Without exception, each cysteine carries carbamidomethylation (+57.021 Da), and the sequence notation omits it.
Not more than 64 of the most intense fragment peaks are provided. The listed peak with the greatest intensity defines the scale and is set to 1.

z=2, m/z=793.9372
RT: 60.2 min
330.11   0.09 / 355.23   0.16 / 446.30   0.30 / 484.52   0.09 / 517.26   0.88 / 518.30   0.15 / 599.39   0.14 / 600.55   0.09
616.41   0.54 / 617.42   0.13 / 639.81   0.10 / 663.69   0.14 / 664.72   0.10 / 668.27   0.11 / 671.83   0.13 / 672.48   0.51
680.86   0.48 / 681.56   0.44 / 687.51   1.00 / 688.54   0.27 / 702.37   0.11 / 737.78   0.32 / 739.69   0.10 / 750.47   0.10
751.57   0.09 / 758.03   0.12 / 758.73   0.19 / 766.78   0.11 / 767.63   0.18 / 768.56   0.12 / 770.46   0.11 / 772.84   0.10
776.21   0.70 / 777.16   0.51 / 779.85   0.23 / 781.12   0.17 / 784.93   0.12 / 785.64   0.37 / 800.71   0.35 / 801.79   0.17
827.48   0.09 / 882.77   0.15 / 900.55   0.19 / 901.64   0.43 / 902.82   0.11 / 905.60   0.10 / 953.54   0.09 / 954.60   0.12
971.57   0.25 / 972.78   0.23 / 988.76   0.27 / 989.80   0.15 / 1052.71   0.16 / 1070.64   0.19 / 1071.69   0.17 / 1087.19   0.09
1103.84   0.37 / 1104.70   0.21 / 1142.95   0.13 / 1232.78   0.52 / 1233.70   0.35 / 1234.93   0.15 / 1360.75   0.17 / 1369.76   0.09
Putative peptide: ILQEDSTLAVADLAK
ID confidence: 99%
Lower-ranked matches: -
Modified residues: none
Molecular formula: C69H119N17O25
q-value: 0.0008
Fragment ions: 355.23 b3; 446.30 y4; 517.26 y5; 518.30 y5 isotope; 599.39 b5; 616.41 y6; 617.42 y6 isotope; 680.86 y13 2+; 687.51 y7; 688.54 y7 isotope; 737.78 y14 2+; 770.46 b7-NH3; 784.93 p-H2O 2+; 800.71 y8; 801.79 y8 isotope; 900.55 b8; 901.64 y9; 902.82 y9 isotope; 953.54 b9-H2O; 954.60 b9-NH3; 971.57 b9; 988.76 y10; 989.80 y10 isotope; 1052.71 b10-H2O; 1070.64 b10; 1103.84 y11; 1104.70 y11 isotope; 1232.78 y12; 1233.70 y12 isotope; 1360.75 y13; 1369.76 b13

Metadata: Proteolysis was carried out with trypsin. Instrument of acquisition: LTQ Orbitrap Elite. Low-resolution MS/MS; allow 0.5 m/z on fragment masses.